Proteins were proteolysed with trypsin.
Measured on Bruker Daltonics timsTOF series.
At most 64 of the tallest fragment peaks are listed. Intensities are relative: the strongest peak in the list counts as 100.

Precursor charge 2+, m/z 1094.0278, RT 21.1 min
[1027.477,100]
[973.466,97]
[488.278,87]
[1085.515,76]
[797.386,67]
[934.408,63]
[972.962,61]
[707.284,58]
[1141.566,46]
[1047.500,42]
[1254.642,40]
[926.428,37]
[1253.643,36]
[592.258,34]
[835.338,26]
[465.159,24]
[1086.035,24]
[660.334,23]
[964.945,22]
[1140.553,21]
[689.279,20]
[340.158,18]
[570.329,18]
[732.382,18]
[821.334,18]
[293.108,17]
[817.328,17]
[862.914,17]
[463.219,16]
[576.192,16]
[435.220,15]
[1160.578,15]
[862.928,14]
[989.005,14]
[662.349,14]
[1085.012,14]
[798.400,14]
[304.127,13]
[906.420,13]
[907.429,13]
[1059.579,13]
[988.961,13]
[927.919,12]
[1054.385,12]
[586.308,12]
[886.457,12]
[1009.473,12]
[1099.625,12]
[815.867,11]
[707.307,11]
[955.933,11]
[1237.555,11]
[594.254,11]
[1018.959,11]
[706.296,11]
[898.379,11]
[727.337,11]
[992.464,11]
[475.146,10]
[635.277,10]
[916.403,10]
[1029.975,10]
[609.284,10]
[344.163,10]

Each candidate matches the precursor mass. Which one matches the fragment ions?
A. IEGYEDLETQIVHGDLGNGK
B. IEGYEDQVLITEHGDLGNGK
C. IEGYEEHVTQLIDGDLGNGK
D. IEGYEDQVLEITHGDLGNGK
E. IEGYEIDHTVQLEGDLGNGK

The answer is B.

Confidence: 99%
Assigned peaks:
mz,ion
488.28,y5
660.33,y7 +GD
797.39,y8 +H
926.43,y9 +E
1027.48,y10 +T
1140.55,y11 +I
1253.64,y12 +L
798.40,y15++ +DQV
862.93,y16++ +E
972.96,y18++ +GY
463.22,b4
592.26,b5 +E
707.28,b6 +D
835.34,b7 +Q
934.41,b8 +V
1047.50,b9 +L
1160.58,b10 +I
992.46,b18++
1009.47,y10-H2O
732.38,y14-NH3++
689.28,b6-H2O
817.33,b7-H2O
916.40,b8-H2O
435.22,a4
906.42,a8
1085.01,prec-H2O++
1085.52,prec-NH3++
465.16,internal GYED
907.43,a8 13C
973.47,y18++ 13C
1254.64,y12 13C